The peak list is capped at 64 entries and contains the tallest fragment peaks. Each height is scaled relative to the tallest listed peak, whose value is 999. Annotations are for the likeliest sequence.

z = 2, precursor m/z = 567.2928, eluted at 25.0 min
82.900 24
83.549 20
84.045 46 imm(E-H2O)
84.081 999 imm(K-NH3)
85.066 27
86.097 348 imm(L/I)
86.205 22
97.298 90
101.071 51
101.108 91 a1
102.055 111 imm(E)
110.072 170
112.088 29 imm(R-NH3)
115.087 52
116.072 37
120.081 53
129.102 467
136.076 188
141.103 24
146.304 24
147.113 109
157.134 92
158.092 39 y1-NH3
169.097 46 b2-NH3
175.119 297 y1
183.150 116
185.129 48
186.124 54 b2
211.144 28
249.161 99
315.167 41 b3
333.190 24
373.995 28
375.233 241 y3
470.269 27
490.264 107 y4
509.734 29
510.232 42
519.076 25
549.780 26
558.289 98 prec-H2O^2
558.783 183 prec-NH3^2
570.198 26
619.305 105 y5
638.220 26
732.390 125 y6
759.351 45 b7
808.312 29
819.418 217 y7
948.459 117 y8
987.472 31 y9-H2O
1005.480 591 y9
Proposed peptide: KGESLEDSIR
Estimated confidence: confident, 99%
Elemental formula: C46H80N14O19
Calculated mass: 1132.5724 Da
Error: -1.2 ppm
Intensity explained: 66%
Bond coverage: 8 of 9
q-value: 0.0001
Source protein: Aspartate carbamoyltransferase (TGGT1_291640, A0A125YIT2)
Protein positions: 140-149
Protein's organism: Toxoplasma gondii
Neutral mass: 1132.571 Da

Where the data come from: The sample analysed here came from Toxoplasma gondii GT1. Toxoplasma gondii tachyzoites with the rhoptry kinase RON13 knocked down were compared with parental parasites. RON4 was immunoprecipitated and analysed by mass spectrometry to study the RON complex. The study aims to show how RON13 affects phosphorylation and invasion. Digest: trypsin. Instrument for these spectra: Q Exactive Plus.